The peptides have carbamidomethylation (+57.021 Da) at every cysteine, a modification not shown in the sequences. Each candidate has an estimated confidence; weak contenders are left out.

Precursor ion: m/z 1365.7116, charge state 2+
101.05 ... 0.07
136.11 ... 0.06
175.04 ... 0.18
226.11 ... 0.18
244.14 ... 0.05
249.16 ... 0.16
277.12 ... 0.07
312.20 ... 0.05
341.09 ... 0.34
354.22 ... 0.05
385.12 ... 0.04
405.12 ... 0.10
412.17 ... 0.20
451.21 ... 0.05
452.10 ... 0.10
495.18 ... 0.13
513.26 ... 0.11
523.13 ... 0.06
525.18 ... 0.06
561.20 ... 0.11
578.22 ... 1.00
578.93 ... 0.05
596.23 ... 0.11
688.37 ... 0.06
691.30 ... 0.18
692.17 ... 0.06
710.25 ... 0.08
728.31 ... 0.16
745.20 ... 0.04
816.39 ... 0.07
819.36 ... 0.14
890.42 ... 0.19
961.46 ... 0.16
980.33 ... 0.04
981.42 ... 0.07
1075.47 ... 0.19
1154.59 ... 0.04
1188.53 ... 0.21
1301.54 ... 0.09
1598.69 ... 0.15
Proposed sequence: LYQPQDATTNPSLILNAAQIPE(me)YR - strong
Mass error: +2.3 ppm
Matched intensity: 64%
Backbone bonds with an ion: 14 of 23
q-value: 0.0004
Observed mass: 2729.409 Da
Order taken from the database: L1-Y2, P4-D6, T8-N10, P11-L13, P21-Y23
Annotation: y4+ at 578.22, y10+ at 1188.53, y9+ at 1075.47, y7+ at 890.42, y1+ at 175.04, y5+ at 691.30, a2+ at 249.16, y8+ at 961.46, b6-NH3+ at 728.31, y14+ at 1598.69, y6+ at 819.36, y4-NH3+ at 561.20, b3+ at 405.12, y11+ at 1301.54, b2+ at 277.12, b7+ at 816.39, y5+ iso1 at 692.17, imm Y at 136.11, y21-H2O++ at 1154.59, b6+ at 745.20

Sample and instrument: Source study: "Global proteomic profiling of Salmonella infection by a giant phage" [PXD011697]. The specimen is from Salmonella phage SPN3US. Recorded for this sample: material: cells; medium: M9CA medium with glucose. The proteins were cleaved with trypsin. Acquired on Orbitrap Fusion Lumos. Fragments were measured at unit resolution, so match them within 0.5 m/z.